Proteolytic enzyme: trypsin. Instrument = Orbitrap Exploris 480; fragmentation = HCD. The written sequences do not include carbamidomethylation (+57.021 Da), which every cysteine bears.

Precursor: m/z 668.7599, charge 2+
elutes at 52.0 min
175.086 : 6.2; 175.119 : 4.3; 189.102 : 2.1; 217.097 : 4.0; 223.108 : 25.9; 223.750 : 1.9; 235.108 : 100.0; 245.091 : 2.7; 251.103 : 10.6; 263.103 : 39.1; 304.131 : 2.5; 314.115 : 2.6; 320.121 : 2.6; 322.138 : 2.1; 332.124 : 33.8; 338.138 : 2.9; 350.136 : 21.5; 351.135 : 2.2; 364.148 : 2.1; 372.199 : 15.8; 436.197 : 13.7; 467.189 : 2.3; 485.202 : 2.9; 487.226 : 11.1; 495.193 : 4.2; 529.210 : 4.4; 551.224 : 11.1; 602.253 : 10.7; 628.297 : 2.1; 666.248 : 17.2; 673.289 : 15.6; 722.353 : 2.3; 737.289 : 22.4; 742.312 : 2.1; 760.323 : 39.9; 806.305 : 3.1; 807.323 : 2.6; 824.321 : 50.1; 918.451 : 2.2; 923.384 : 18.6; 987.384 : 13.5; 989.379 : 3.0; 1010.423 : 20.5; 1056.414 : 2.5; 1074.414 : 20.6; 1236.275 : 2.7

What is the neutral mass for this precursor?
The m/z less the proton mass (1.00728), all multiplied by 2, is 1335.505 Da.

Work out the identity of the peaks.
235.108 a2
824.321 y8
760.323 y8-64
263.103 b2
332.124 b3-18
223.108 int SY-28
737.289 y7
350.136 b3
1074.414 y10
1010.423 y10-64
923.384 y9-64
666.248 y6
372.199 y4-64
673.289 y7-64
436.197 y4
987.384 y9
551.224 y5
487.226 y5-64
602.253 y6-64
251.103 int SY
175.119 y1
806.305 y8-18
485.202 int FSYS
245.091 b2-18
1056.414 y10-18
322.138 a3

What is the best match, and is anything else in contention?
DFSYSADDGGM[Oxidation]R
Estimated probability: 0.99